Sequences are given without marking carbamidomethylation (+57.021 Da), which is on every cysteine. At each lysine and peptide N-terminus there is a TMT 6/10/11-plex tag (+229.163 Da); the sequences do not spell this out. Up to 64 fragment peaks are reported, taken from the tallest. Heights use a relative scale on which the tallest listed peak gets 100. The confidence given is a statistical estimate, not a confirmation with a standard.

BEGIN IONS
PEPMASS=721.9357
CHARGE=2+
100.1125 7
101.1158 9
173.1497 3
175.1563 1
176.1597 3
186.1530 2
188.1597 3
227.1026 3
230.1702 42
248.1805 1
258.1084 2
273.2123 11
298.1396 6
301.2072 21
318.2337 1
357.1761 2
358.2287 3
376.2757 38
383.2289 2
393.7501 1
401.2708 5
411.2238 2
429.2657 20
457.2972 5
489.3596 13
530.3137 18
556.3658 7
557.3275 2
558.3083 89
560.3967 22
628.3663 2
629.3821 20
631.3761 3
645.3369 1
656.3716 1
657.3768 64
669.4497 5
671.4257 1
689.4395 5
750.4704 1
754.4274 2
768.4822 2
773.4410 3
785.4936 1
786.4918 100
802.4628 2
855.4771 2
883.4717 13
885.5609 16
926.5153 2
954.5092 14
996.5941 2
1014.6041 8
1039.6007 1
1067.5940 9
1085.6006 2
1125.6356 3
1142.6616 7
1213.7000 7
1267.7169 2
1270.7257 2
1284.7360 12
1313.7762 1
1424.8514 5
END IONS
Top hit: AQEVPEAIK (0.99)
PTMs: only the fixed ones
Elemental formula: C59[13C]8H113N13[15N]2O19
Precursor mass error: +1.5 ppm
Explained intensity: 85%
Bond coverage: 8 of 8
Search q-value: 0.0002
Protein match: Small ribosomal subunit protein uS5 (rpsE, P66578)
Observed mass: 1441.857 Da
Order not fixed by the main ion series: none
Explained peaks:
227.1026	PE internal
230.1702	whole tag
258.1084	QE internal
273.2123	a(1)
298.1396	PEA internal
301.2072	b(1)
357.1761	QEV internal
376.2757	y(1)
393.7501	y(5) 2+
401.2708	a(2)
411.2238	PEAI internal
429.2657	b(2)
489.3596	y(2)
530.3137	a(3)
558.3083	b(3)
560.3967	y(3)
629.3821	a(4)
657.3768	b(4)
671.4257	y(4)-H2O
689.4395	y(4)
754.4274	b(5)
768.4822	y(5)-H2O
786.4918	y(5)
855.4771	a(6)
883.4717	b(6)
885.5609	y(6)
926.5153	a(7)
954.5092	b(7)
996.5941	y(7)-H2O
1014.6041	y(7)
1039.6007	a(8)
1067.5940	b(8)
1125.6356	y(8)-NH3
1142.6616	y(8)

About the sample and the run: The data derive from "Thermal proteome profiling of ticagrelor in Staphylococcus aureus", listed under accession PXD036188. The sample originates from Staphylococcus aureus. Cleaved with trypsin. The spectra were recorded on Q Exactive.